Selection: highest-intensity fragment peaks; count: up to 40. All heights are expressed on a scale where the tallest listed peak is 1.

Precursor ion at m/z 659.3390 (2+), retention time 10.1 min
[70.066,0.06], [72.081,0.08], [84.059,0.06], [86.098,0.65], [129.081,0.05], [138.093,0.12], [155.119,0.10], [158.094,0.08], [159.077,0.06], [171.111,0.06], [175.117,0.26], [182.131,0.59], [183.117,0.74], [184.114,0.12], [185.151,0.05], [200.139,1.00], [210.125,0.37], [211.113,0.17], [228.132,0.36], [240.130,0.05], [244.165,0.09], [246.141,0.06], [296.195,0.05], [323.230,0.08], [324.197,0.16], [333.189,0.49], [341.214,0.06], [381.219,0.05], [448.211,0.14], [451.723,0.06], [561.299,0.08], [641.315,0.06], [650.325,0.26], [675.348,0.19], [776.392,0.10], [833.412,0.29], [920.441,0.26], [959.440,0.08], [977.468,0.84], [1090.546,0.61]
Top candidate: QVIGSGTNLDSAR (99%)
Modified residues: none; Precursor mass error: -3.8 ppm; Matched intensity: 75%; Bonds covered: 10 of 12; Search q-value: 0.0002; Measured neutral mass: 1316.663 Da; Cleavage: one end was not made by the enzyme
Fragment assignments:
72.08  immonium V
86.10  immonium L/I
158.09  y1-NH3+
159.08  internal-GT
171.11  internal-IG
175.12  y1+
200.14  a2+
210.13  b2-H2O+
211.11  b2-NH3+
228.13  b2+
324.20  b3-NH3+
333.19  y3+
341.21  b3+
381.22  b4-NH3+
448.21  y4+
451.72  y9-H2O++
561.30  y5+
650.33  p-H2O++
675.35  y6+
776.39  y7+
833.41  y8+
920.44  y9+
959.44  y10-H2O+
977.47  y10+
1090.55  y11+

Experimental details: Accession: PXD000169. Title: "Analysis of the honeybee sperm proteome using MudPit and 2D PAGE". Biological source: Apis mellifera. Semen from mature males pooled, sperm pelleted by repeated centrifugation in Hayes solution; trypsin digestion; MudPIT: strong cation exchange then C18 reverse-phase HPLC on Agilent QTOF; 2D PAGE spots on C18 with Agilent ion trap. Experimental condition: material: sperm; time: adult male, 2-3 weeks after emergence; method: MudPIT, strong cation exchange then C18, Agilent QTOF. The proteins underwent trypsin digestion.